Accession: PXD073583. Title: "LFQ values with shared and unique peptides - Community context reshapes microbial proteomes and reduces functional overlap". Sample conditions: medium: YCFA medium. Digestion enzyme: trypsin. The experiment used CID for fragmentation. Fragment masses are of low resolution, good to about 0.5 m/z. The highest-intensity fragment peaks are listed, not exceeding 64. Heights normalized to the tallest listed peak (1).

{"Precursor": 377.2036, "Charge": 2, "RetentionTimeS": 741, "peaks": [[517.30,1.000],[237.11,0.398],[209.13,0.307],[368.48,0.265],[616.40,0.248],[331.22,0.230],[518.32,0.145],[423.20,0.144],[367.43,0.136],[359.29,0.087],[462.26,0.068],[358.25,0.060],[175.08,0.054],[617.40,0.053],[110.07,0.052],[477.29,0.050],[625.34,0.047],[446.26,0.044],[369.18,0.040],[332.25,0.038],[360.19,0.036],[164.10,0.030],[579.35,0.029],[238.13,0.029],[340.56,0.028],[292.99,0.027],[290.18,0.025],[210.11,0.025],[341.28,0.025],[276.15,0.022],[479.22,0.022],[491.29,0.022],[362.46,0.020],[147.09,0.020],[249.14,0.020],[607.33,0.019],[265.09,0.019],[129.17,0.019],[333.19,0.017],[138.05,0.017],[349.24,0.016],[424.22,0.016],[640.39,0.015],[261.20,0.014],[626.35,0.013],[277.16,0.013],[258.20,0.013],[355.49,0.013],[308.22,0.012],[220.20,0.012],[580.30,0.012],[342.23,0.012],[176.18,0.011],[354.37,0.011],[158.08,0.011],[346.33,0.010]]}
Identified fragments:
ion	m/z
y1	175.08
a2	209.13
b2	237.11
b3-H2O	290.18
y3	331.22
parent-H2O^2+	368.48
b4	423.20
b4 iso1	424.22
y4	446.26
b5-H2O	462.26
y5	517.30
y5 iso1	518.32
b6	579.35
b6 iso1	580.30
y6	616.40
y6 iso1	617.40
Proposed peptide: HVADGVR
Certainty: confident, 98%
Alternatives: n/a
Modified residues: none
Molecular formula: C31H52N12O10
Monoisotopic mass: 752.3929 Da
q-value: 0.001
Precursor neutral mass: 752.393 Da